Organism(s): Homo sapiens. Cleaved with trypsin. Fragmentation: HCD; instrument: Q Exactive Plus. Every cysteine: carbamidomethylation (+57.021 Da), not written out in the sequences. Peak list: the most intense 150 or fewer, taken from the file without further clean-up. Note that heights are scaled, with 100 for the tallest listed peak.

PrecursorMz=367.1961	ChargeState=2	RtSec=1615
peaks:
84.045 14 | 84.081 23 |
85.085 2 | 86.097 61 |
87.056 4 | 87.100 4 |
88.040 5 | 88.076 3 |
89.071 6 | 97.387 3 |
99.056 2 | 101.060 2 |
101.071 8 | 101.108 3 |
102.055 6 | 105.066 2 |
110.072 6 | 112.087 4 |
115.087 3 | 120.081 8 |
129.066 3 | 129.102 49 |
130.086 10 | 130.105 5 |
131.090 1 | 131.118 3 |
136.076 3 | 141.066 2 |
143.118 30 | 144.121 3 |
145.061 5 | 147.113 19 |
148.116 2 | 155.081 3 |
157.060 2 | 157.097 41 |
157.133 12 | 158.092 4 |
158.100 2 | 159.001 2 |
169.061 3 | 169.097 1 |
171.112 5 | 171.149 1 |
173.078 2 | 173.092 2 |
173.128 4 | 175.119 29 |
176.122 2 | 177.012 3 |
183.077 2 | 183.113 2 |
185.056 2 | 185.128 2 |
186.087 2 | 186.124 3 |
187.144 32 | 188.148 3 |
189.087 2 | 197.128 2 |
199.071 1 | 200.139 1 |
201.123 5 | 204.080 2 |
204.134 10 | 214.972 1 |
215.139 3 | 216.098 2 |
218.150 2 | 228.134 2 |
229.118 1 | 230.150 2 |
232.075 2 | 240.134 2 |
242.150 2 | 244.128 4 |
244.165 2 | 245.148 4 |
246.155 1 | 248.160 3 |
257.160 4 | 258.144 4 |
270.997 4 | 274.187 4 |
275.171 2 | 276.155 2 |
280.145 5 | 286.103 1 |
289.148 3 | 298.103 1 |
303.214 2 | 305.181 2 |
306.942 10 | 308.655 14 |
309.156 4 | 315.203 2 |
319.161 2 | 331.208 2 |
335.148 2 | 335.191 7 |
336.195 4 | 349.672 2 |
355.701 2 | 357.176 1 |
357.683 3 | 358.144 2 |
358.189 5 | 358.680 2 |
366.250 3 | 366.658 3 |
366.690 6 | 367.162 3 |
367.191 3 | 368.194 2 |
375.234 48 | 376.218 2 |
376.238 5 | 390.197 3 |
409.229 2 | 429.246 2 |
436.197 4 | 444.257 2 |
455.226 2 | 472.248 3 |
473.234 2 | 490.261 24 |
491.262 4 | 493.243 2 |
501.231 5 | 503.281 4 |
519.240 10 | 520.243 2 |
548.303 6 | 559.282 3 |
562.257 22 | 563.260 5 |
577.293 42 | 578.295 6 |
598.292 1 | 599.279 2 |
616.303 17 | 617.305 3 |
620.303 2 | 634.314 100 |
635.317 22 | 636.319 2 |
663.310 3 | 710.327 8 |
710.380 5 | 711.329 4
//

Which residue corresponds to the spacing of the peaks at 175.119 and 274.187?
Gap 99.068: valine (V), residue mass 99.068.

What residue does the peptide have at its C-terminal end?
Arginine (R)

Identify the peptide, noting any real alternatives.
1) VGSDTVR	99%

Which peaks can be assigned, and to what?
y1 175.119, y2 274.187, y3 375.234, y4 490.261, y5 577.293, y5^2 289.148, y6 634.314, b2 157.097, b3 244.128, y1-NH3 158.092, y2-NH3 257.160, y4-H2O 472.248, y4-NH3 473.234, y5-H2O 559.282, y5-H2O^2 280.145, y6-H2O 616.303, y6-H2O^2 308.655, a2 129.102, p-H2O^2 358.189, p-NH3^2 358.680, int GS 145.061, int TV-CO 173.128, int TV-H2O 183.113, int TV 201.123, D immonium 88.040, R-NH3 immonium 112.087, a2+i 130.105, b2+i 158.100, y1+i 176.122, y6-H2O^2+i 309.156, y3+i 376.238, y4+i 491.262, y5+i 578.295, y6-H2O+i 617.305, y6+i 635.317, y6+2i 636.319